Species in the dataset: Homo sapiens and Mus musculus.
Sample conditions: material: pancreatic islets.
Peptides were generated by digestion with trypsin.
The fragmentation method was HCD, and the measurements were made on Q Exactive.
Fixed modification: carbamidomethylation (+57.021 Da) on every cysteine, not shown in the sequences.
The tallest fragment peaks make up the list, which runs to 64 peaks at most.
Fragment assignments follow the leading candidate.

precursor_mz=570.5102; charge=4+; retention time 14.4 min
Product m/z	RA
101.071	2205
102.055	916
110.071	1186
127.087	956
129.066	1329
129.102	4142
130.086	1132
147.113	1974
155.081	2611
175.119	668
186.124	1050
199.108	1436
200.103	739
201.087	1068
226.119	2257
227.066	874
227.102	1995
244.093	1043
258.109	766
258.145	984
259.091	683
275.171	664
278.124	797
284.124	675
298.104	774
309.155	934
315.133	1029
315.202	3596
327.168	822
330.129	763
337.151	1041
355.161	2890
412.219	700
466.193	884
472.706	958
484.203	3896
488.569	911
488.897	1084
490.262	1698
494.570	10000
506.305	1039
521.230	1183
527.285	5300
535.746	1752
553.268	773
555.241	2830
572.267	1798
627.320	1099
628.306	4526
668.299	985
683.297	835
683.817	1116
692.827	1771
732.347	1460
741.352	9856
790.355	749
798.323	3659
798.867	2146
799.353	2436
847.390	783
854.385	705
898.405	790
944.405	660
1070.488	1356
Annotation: 494.570 y13^3+ | 741.352 y13^2+ | 628.306 y11^2+ | 129.102 y1-18 | 484.203 b5 | 798.323 b8 | 355.161 b4 | 555.241 b6 | 155.081 b2 | 226.119 b3 | 101.071 Imm-Q | 798.867 y14^2+ | 227.102 int(PE) | 147.113 y1 | 692.827 y12^2+ | 535.746 y9^2+ | 490.262 y4 | 732.347 y13-18^2+ | 199.108 int(PE-28) | 1070.488 y9 | 129.066 int(GA) | 110.071 Imm-H | 130.086 y1-17 | 683.817 y12-18^2+ | 627.320 y5 | 201.087 int(AE) | 186.124 int(GK) | 244.093 int(QD) | 337.151 b4-18 | 315.133 int(AQD) | 258.145 y2-17 | 127.087 a2 | 102.055 Imm-E | 466.193 b5-18 | 683.297 b7 | 327.168 a4 | 898.405 y16^2+ | 258.109 int(EQ) | 330.129 int(AEE) | 790.355 y14-17^2+ | 200.103 int(AQ) | 854.385 y15-17^2+ | 412.219 int(PEGK) | 259.091 int(EE) | 284.124 int(PEG) | 275.171 y2
Ranking: {"PGAEEAQDPEGKGEQEHSQQK": 0.99}
Share of listed intensity explained: 78% | Bonds covered: 14 of 20 | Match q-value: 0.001 | From protein: Chromogranin-A (CHGA, P10645) | Residues: 283-303